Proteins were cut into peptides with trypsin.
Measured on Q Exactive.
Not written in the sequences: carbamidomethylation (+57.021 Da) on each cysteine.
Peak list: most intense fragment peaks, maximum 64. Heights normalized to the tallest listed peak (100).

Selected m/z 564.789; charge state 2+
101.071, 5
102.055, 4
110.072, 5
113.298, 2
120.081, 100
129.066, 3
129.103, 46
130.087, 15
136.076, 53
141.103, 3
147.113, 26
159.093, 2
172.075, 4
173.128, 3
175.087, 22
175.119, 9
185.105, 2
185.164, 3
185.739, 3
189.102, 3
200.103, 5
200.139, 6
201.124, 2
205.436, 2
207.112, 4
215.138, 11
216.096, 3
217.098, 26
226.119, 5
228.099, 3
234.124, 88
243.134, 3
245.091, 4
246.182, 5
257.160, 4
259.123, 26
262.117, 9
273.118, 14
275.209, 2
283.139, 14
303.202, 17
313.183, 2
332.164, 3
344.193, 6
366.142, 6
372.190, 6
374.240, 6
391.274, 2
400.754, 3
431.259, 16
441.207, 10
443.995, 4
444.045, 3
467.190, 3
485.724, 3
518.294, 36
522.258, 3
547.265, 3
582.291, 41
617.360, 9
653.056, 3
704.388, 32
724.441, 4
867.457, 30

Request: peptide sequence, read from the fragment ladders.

The precursor m/z of 564.789 at charge 2+ translates to a neutral mass of 1127.563 Da.

y ions read from the C-terminal end; the starting point is water plus a proton (19.018):
y1 147.113: +128.095 = K
y2 246.182: +99.069 = V
y3 303.202: +57.020 = G
y4 374.240: +71.038 = A
y5 431.259: +57.019 = G
y6 518.294: +87.035 = S
y7 617.360: +99.066 = V
y8 704.388: +87.028 = S
y9 867.457: +163.069 = Y
Between the last y ion and the whole peptide (MH+): 261.11 = possibly F + N

From these steps alone: [261.11 Da]YSVSGAGVK.

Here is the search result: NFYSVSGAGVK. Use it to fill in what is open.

261.11: NF, 261.111 by calculation
Calculated mass 1127.561 Da; observed 1127.563 Da.

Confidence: firm, 99%
Explained peaks: 101.071: internal GA-CO, 120.081: immonium F, 129.066: internal GA, 129.103: y1-H2O, 130.087: y1-NH3, 136.076: immonium Y, 147.113: y1, 216.096: internal SGA, 234.124: a2, 245.091: b2-NH3, 246.182: y2, 262.117: b2, 273.118: internal SGAG, 303.202: y3, 374.240: y4, 431.259: y5, 518.294: y6, 617.360: y7, 704.388: y8, 867.457: y9